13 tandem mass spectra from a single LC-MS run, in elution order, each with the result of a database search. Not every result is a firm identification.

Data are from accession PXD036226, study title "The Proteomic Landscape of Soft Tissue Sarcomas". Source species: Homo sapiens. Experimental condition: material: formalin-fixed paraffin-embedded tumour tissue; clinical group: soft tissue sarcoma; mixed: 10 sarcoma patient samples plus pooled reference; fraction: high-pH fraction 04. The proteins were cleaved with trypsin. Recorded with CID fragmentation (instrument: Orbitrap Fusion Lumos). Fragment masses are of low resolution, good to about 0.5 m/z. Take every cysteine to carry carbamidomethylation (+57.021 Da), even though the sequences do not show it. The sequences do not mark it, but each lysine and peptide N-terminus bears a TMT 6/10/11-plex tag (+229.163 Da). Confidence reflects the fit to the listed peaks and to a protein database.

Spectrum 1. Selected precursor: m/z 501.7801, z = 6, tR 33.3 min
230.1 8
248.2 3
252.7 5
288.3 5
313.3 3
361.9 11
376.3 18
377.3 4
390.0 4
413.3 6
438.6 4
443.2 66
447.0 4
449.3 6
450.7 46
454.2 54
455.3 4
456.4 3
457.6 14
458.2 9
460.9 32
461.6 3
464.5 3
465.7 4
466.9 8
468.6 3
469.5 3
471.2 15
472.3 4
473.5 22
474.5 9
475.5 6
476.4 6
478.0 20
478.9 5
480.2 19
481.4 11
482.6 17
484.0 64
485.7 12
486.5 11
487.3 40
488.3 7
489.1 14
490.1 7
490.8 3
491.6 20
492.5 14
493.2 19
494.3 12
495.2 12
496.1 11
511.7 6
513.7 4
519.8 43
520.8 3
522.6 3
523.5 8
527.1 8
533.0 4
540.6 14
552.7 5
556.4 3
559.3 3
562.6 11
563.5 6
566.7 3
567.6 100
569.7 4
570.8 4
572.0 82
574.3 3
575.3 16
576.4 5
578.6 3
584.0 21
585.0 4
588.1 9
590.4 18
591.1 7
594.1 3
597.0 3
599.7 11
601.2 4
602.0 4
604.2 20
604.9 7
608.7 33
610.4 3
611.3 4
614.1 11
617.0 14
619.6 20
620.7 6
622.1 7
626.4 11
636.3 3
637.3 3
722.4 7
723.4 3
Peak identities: 361.9 = y4²⁺ | 376.3 = y1 | 377.3 = y1 13C | 519.8 = b12³⁺ | 540.6 = y5²⁺ | 575.3 = y3 | 576.4 = y3 13C | 619.6 = y7²⁺
Peptide call: HEEAPGHRPTTNPN[+0.9840]ASKFAQK
Probability correct: 45%
Other contenders: HEEAPGHRPTTN[+0.9840]PNASKFAQK [40%]

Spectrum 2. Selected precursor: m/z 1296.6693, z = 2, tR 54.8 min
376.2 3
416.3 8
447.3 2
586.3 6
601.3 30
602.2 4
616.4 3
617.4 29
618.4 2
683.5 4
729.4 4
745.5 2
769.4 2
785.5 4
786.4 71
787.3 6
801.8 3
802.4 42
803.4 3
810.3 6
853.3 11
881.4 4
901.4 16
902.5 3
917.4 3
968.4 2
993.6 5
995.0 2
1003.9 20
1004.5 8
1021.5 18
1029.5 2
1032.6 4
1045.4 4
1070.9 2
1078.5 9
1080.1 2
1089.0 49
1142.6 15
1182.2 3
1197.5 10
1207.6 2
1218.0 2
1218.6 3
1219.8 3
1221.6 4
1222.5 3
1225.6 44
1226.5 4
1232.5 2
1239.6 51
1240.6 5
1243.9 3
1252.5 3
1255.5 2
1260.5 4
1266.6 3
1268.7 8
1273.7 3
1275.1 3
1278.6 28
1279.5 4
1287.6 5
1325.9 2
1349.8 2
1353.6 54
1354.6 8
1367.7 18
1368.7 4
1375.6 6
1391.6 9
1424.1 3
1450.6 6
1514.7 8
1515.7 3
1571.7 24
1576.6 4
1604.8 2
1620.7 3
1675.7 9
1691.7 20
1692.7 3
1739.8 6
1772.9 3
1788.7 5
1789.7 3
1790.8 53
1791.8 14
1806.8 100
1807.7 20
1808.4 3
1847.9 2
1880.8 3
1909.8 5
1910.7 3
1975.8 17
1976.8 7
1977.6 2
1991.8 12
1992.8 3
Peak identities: 376.2 = y1 | 416.3 = b2 | 447.3 = y2 | 586.3 = b4 | 601.3 = y4 | 602.2 = y4 13C | 729.4 = y5 | 769.4 = y6-NH3 | 786.4 = y6 | 787.3 = y6 13C | 853.3 = b7 | 901.4 = y7 | 902.5 = y7 13C | 1003.9 = y20²⁺ | 1021.5 = b9 | 1029.5 = y9 | 1032.6 = y21²⁺ | 1078.5 = b10 | 1089.0 = y22²⁺ | 1142.6 = y10 | 1197.5 = a11 | 1207.6 = b11-H2O | 1221.6 = y11-H2O | 1222.5 = y11-H2O 13C | 1225.6 = b11 | 1226.5 = b11 13C | 1239.6 = y11 | 1240.6 = y11 13C | 1278.6 = y12-H2O or b12-H2O | 1287.6 = p-H2O²⁺ | 1353.6 = b13 | 1354.6 = b13 13C | 1367.7 = y13 | 1368.7 = y13 13C | 1450.6 = b14 | 1514.7 = y14 | 1515.7 = y14 13C | 1571.7 = y15 | 1620.7 = b16 | 1691.7 = b17 | 1692.7 = b17 13C | 1739.8 = y17 | 1788.7 = b18-H2O | 1789.7 = b18-H2O 13C | 1806.8 = b18 | 1807.7 = b18 13C | 1909.8 = y19 | 1910.7 = y19 13C | 1991.8 = b20 | 1992.8 = b20 13C
Peptide call: GEP[+15.9949]GPP[+15.9949]GPAGFAGPP[+15.9949]GADGQPGAK
Probability correct: 40%
Other contenders: GEP[+15.9949]GPP[+15.9949]GPAGFAGPPGADGQP[+15.9949]GAK [30%]

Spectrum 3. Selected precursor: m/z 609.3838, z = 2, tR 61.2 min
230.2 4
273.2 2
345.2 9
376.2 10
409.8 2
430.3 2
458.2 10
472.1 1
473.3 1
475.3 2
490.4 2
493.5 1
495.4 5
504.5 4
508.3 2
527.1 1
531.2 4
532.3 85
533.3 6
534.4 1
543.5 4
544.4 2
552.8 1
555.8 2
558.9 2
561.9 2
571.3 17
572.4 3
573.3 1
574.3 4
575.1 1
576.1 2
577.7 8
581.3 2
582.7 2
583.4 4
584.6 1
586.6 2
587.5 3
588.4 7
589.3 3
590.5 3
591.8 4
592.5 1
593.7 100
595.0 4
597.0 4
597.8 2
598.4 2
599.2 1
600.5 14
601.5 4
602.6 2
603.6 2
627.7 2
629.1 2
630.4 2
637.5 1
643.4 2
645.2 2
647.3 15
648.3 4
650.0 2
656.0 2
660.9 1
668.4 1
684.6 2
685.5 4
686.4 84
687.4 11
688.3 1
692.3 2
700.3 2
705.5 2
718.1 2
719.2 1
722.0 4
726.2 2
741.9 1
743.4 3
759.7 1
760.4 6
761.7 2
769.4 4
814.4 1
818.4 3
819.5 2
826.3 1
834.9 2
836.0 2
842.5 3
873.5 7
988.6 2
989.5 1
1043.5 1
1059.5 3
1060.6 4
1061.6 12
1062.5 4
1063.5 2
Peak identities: 345.2 = b1 | 376.2 = y1 | 430.3 = a2 | 458.2 = b2 | 532.3 = y3 | 533.3 = y3 13C | 571.3 = b3 | 572.4 = b3 13C | 600.5 = p-H2O²⁺ | 647.3 = y4 | 648.3 = y4 13C | 686.4 = b4 | 687.4 = b4 13C | 760.4 = y5 | 842.5 = b6 | 873.5 = y6
Peptide call: DLLN[+0.9840]GVK
Probability correct: 99%
Other contenders: -

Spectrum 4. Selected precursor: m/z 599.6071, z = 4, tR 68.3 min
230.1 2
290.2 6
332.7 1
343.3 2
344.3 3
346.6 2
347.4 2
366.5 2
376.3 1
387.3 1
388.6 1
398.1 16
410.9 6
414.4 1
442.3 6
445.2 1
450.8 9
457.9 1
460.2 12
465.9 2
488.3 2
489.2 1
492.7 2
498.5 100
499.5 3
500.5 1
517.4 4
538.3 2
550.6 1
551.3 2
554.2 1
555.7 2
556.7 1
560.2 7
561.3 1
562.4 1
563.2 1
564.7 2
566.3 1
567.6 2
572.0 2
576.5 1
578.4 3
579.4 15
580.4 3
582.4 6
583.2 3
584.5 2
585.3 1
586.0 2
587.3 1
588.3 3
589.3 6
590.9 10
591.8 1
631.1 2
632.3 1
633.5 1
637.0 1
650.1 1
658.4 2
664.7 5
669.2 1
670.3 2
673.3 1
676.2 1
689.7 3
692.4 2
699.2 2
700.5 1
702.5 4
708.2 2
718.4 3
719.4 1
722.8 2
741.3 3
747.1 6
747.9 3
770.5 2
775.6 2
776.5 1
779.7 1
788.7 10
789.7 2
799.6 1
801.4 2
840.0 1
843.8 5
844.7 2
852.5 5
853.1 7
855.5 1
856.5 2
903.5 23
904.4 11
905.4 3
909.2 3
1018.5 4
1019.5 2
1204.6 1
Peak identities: no assignments
Peptide call: unknown

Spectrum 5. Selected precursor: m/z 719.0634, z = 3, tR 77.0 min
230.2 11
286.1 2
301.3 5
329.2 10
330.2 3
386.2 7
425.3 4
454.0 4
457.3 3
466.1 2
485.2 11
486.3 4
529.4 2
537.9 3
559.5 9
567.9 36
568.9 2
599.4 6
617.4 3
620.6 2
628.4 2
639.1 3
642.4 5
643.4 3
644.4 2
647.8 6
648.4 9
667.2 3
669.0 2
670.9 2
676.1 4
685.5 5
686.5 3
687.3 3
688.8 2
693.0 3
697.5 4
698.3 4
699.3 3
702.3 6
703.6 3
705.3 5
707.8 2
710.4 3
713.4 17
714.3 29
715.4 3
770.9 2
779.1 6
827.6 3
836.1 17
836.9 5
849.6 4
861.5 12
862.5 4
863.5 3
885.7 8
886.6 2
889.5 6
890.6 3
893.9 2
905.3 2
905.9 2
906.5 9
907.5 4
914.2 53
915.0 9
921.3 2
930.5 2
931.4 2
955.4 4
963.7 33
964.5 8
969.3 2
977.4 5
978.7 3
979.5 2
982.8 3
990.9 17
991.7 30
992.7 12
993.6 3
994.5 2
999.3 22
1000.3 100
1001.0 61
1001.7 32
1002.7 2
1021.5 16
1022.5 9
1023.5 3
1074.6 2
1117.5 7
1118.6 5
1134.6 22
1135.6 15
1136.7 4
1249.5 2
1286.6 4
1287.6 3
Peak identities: 301.3 = a1 | 329.2 = b1 | 386.2 = b2 | 457.3 = a3 | 485.2 = b3 | 486.3 = b3 13C | 559.5 = y8-NH3²⁺ or b8²⁺ | 567.9 = y8²⁺ | 599.4 = b4 | 647.8 = y9²⁺ | 685.5 = y4-NH3 | 714.3 = b5 | 715.4 = b5 13C | 836.1 = y12²⁺ | 849.6 = y5 | 861.5 = b6 | 862.5 = b6 13C | 889.5 = y6-NH3 | 890.6 = y6-NH3 13C | 906.5 = y6 | 907.5 = y6 13C | 914.2 = y14²⁺ | 1021.5 = b7 | 1022.5 = b7 13C | 1134.6 = y8 | 1135.6 = y8 13C | 1249.5 = b9
Peptide call: VGVNDFCPMGFGVKR[+14.0157]
Probability correct: 80%
Other contenders: -

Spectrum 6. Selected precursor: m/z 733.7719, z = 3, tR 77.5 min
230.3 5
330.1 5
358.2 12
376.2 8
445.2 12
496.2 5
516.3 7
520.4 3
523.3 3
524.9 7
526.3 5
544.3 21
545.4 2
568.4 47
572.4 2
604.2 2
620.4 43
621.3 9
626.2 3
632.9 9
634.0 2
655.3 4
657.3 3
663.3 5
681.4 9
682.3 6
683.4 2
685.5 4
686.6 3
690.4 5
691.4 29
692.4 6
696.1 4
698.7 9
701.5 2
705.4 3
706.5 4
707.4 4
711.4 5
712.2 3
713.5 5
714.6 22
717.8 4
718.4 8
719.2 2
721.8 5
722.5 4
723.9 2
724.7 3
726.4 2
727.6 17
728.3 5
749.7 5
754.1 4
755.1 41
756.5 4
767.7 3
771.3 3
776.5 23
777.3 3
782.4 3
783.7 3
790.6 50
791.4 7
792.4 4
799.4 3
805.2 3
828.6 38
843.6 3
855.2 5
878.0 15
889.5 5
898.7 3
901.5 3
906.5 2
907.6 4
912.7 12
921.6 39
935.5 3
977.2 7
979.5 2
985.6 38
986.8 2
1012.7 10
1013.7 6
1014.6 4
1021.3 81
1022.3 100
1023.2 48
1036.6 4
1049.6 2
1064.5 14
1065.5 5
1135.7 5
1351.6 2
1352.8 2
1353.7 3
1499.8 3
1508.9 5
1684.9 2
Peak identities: no assignments
Peptide call: none found

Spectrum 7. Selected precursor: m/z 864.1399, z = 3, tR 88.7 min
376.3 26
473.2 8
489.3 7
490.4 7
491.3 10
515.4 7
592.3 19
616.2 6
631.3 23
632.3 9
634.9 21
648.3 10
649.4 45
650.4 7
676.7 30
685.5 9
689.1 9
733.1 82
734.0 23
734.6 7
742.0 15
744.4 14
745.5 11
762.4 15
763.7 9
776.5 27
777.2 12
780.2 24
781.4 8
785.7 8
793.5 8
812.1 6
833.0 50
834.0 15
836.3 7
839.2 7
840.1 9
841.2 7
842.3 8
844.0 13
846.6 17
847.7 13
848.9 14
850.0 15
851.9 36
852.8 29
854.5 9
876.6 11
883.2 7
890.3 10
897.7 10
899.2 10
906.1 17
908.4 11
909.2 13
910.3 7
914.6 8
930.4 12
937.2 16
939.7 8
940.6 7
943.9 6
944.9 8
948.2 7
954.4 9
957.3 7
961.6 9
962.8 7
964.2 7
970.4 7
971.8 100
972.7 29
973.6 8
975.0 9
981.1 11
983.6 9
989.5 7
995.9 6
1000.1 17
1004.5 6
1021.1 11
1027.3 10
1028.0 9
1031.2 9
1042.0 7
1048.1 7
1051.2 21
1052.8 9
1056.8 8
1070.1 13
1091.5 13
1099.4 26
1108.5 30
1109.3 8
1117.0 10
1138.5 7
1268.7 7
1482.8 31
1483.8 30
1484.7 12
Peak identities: 376.3 = y1 | 473.2 = y2-H2O or a3 | 491.3 = y2 | 592.3 = y3 | 616.2 = b4 | 631.3 = y4-H2O | 634.9 = b10²⁺ | 649.4 = y4 | 650.4 = y4 13C | 685.5 = b11²⁺ | 733.1 = b12-H2O²⁺ | 742.0 = b12²⁺ | 744.4 = b5 | 762.4 = y5-H2O | 776.5 = b13-H2O²⁺ | 785.7 = b13²⁺ | 833.0 = b14-H2O²⁺ | 906.1 = b15²⁺ | 908.4 = y6 | 971.8 = b16²⁺ | 1000.1 = b17²⁺ | 1004.5 = y7-NH3 | 1091.5 = y8-NH3 | 1108.5 = y8 | 1268.7 = b10 | 1482.8 = b12 | 1483.8 = b12 13C
Peptide call: LGTDQPLDQATISLQMGTN[+0.9840]K
Probability correct: 90%
Other contenders: -

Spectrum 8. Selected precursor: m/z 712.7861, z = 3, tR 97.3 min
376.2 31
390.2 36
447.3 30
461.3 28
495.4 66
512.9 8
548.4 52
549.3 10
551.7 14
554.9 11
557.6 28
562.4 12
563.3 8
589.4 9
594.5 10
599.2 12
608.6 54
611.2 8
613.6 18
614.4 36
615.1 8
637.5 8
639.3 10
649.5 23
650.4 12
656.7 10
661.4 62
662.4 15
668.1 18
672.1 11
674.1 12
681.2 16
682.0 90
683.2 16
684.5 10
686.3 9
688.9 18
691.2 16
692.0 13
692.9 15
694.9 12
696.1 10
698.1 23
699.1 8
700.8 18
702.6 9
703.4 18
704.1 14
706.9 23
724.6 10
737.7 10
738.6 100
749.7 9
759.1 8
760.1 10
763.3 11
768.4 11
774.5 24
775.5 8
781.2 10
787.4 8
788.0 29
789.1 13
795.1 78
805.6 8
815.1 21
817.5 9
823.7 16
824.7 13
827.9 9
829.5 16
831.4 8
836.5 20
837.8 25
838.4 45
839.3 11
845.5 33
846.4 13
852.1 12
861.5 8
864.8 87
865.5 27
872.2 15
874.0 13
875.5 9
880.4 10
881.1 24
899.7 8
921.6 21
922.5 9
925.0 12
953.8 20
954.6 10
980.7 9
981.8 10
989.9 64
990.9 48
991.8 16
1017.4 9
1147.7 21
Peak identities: no assignments
Peptide call: no peptide assigned

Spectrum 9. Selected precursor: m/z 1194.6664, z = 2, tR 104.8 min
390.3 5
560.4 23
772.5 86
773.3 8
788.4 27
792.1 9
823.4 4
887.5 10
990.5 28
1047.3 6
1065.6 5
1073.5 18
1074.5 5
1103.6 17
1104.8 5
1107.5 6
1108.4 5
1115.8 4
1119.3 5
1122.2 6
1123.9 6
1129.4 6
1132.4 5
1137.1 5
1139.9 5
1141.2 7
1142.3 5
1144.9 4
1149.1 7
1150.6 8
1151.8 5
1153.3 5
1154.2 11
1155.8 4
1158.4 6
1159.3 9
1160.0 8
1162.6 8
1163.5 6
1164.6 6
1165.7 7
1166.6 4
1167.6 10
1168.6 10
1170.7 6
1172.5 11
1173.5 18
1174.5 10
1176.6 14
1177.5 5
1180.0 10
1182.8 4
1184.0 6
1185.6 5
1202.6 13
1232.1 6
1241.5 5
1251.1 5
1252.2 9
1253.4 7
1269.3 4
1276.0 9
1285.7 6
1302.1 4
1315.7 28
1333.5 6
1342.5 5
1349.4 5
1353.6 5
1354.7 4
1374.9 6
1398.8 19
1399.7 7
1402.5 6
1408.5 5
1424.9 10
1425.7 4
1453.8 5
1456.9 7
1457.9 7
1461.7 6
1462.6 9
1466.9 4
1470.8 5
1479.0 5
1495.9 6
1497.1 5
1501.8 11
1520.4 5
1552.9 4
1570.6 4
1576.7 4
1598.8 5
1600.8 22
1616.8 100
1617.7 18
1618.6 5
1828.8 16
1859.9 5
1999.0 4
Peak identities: no assignments
Peptide call: none found

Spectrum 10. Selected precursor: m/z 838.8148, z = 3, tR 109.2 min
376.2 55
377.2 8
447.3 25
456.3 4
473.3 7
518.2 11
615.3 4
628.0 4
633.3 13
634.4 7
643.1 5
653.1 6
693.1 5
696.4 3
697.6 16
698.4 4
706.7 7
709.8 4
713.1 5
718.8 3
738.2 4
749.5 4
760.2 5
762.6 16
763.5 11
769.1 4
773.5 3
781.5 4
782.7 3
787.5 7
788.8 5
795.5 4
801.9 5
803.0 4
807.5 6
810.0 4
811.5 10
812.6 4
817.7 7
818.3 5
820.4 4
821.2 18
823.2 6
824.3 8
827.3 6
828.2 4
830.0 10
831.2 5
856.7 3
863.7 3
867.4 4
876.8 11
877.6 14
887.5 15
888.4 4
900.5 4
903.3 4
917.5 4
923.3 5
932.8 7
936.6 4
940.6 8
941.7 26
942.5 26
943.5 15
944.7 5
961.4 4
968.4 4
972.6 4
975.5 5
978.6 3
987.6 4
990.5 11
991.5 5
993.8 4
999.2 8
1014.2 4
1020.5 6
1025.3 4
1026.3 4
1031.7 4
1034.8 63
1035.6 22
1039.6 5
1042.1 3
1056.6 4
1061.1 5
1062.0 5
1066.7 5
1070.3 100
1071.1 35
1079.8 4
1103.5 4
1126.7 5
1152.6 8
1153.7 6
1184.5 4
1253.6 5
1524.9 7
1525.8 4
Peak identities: 376.2 = y1 | 377.2 = y1 13C | 447.3 = y2 | 456.3 = b2 | 518.2 = y3 | 615.3 = y4-H2O | 633.3 = y4 | 634.4 = y4 13C | 697.6 = b12-H2O²⁺ | 811.5 = b14-H2O²⁺ or b6-H2O | 876.8 = b15²⁺ | 941.7 = b16²⁺ | 990.5 = y7 | 991.5 = y7 13C | 999.2 = b17²⁺ | 1034.8 = b18²⁺ | 1039.6 = b8 | 1070.3 = b19²⁺ | 1103.5 = y8 | 1152.6 = b9 | 1153.7 = b9 13C | 1253.6 = b10 | 1524.9 = b13 | 1525.8 = b13 13C
Peptide call: ILN[+0.9840]NSGLPITSAIDLEDAAK
Probability correct: 50%
Other contenders: ILNN[+0.9840]SGLPITSAIDLEDAAK [45%]

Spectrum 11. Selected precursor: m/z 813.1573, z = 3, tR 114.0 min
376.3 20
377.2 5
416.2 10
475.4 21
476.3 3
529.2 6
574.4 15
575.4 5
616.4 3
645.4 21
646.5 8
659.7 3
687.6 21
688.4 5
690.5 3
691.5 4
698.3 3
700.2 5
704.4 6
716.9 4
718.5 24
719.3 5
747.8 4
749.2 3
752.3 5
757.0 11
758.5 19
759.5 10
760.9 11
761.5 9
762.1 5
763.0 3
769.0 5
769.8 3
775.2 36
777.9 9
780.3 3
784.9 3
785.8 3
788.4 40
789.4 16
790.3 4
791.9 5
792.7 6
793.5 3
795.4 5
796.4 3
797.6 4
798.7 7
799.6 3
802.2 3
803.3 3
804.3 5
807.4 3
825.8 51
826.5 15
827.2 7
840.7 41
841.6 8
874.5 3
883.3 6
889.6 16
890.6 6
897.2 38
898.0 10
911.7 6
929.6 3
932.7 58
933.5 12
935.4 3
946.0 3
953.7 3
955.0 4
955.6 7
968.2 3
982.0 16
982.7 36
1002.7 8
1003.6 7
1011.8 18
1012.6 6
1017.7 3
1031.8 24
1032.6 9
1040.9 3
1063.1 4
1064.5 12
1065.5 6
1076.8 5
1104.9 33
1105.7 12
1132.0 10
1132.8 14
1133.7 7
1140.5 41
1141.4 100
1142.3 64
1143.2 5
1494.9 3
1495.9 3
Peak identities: 376.3 = y1 | 377.2 = y1 13C | 416.2 = b2 | 475.4 = y2 | 476.3 = y2 13C | 529.2 = b3 | 574.4 = y3 | 575.4 = y3 13C | 616.4 = b4 | 645.4 = y4 | 646.5 = y4 13C | 718.5 = b9²⁺ | 758.5 = y5 | 759.5 = y5 13C | 775.2 = b10²⁺ | 788.4 = b6 | 789.4 = b6 13C | 825.8 = y10²⁺ | 840.7 = b11²⁺ | 889.6 = y6 | 890.6 = y6 13C | 897.2 = b12²⁺ | 911.7 = y12²⁺ | 932.7 = b13²⁺ | 935.4 = b7 | 982.0 = b14²⁺ | 1002.7 = y7 | 1011.8 = y14²⁺ | 1031.8 = b15²⁺
Peptide call: GELSGDFE[+14.0157]KLMLAVVK
Probability correct: 90%
Other contenders: -

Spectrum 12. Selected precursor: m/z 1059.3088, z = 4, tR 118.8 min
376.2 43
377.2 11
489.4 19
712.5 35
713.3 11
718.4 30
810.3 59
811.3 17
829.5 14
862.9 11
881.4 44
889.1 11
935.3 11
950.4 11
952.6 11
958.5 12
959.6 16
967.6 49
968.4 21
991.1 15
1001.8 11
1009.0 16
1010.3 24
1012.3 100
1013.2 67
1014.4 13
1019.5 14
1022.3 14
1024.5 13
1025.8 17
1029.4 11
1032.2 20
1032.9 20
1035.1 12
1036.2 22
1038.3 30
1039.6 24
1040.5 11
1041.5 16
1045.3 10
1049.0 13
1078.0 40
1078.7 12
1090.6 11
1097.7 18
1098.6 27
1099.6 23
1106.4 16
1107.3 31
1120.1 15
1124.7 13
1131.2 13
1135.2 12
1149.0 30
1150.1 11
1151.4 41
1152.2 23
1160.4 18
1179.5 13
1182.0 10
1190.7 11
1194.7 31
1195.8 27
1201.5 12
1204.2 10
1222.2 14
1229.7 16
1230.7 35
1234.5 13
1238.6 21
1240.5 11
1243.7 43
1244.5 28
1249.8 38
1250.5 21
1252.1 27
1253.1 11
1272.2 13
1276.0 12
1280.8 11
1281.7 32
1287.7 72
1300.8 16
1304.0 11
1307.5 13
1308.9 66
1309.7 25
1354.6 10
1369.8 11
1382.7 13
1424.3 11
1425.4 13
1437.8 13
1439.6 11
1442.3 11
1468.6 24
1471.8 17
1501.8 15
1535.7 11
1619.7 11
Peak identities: 376.2 = y1 | 377.2 = y1 13C | 489.4 = y2 | 712.5 = b5 | 713.3 = b5 13C | 829.5 = y5 | 967.6 = b18²⁺ | 1012.3 = y17²⁺ | 1039.6 = y7-NH3 | 1040.5 = y7-NH3 13C | 1078.0 = y18²⁺ | 1106.4 = b20²⁺ | 1151.4 = y19²⁺ | 1190.7 = b22²⁺ | 1194.7 = y20²⁺ | 1229.7 = b10 | 1308.9 = y23²⁺ | 1369.8 = y10 | 1439.6 = y25²⁺ | 1468.6 = b28²⁺ or y11 | 1471.8 = b13
Peptide call: APISNP[+15.9949]GMSEAGNFGGNSFMPAN[+0.9840]GLTVAQNQVLNLIK
Probability correct: 70%
Other contenders: APISNPGM[+15.9949]SEAGNFGGNSFMPAN[+0.9840]GLTVAQNQVLNLIK [10%]

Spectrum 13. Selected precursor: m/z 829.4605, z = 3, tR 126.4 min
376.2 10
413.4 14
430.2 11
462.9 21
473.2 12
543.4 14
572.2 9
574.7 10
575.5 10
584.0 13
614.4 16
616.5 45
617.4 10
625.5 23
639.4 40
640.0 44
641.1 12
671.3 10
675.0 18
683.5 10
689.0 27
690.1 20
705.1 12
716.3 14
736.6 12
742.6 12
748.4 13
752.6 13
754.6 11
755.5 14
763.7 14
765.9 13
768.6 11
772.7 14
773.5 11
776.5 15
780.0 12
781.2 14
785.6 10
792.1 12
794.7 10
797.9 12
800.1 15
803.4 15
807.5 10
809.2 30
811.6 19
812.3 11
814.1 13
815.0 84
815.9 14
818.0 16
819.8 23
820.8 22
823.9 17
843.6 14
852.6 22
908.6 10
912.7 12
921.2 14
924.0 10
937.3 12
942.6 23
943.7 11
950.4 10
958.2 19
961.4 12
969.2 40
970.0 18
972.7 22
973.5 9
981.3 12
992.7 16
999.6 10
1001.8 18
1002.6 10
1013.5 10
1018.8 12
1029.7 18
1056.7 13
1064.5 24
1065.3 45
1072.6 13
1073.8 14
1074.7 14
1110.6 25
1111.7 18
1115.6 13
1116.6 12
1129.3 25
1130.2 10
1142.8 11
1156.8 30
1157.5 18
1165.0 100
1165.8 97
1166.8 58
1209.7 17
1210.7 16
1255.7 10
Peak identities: 430.2 = b2 | 543.4 = b3 | 572.2 = y4 | 614.4 = b4 | 639.4 = b10²⁺ | 671.3 = y5 | 689.0 = b11²⁺ | 716.3 = y12²⁺ | 742.6 = b5 | 908.6 = b15²⁺ | 912.7 = y7 | 937.3 = y16²⁺ | 942.6 = b7 | 943.7 = b7 13C | 958.2 = b16²⁺ | 972.7 = y17²⁺ | 1001.8 = b17²⁺ | 1013.5 = y8 | 1110.6 = y9 | 1111.7 = y9 13C | 1156.8 = b19²⁺ | 1209.7 = y10 | 1210.7 = y10 13C
Peptide call: EALAQTVLAEVPTQLVSYFR, carrying a sodium ion in place of a proton (+21.982 Da) at an undetermined site
Probability correct: 40%
Other contenders: -